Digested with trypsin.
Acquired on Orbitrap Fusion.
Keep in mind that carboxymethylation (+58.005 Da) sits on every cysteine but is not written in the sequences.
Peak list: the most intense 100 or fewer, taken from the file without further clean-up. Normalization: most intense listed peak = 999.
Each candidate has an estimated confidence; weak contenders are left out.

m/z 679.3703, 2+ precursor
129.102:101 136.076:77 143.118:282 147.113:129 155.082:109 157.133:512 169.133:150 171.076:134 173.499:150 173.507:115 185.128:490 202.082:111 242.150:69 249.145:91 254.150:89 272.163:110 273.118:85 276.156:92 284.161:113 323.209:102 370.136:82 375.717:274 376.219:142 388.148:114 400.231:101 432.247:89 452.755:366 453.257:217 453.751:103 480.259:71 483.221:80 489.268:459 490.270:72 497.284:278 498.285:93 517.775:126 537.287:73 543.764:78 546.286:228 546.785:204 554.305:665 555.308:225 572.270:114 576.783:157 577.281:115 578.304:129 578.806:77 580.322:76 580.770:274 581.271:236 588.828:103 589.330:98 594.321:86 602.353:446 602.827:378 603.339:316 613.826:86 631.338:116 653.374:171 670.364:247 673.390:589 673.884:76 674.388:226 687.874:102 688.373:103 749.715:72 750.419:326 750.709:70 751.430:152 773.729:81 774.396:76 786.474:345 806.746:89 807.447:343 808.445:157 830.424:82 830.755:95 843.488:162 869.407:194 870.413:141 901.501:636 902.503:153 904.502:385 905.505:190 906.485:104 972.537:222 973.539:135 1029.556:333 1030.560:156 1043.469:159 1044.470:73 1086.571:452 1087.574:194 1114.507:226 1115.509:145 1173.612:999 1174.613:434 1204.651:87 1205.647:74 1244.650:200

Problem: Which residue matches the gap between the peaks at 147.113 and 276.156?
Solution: Gap of 129.043 observed, consistent with residue mass 129.043 for glutamate (E).

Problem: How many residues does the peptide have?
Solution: It contains 15 residues.

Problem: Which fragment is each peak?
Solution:
147.113  y1
276.156  y2
432.247  y4
489.268  y5
602.353  y6
673.390  y7
786.474  y8
901.501  y9
972.537  y10
1029.556  y11
1173.612  y13
1244.650  y14
185.128  b2
272.163  b3
572.270  b7
129.102  y1-H2O
578.304  y13-H2O²⁺
613.826  y14-H2O²⁺
254.150  b3-H2O
157.133  a2
670.364  prec-H2O²⁺
202.082  internal SGG
242.150  internal ALG
273.118  internal ASGG
490.270  y5 M+1
578.806  y13-H2O²⁺ M+1
674.388  y7 M+1
902.503  y9 M+1
973.539  y10 M+1
1030.560  y11 M+1
1174.613  y13 M+1

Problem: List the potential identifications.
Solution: LASGGADLALGGVEK
Estimated confidence: almost certain, 99%

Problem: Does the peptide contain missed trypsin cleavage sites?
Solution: None.

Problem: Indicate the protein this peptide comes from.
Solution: Perilipin 1 (A0A8D1AJ44), residues 172 to 186 (shared; other genes: 5).

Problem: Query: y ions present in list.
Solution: y1, y2, y4, y5, y6, y7, y8, y9, y10, y11, y13 and y14.